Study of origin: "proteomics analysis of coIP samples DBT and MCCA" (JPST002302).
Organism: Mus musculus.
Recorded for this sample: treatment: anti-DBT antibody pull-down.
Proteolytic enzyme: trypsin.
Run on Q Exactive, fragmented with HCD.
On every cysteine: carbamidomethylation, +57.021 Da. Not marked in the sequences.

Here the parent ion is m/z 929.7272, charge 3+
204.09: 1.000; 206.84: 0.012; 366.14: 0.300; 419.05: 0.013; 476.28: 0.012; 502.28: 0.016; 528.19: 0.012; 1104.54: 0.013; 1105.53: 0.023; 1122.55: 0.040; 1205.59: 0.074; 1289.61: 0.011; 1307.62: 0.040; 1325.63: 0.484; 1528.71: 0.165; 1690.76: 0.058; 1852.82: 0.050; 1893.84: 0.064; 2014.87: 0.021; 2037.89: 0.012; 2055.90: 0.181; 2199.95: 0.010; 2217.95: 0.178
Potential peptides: no reliable match
Precursor neutral mass: 2786.160 Da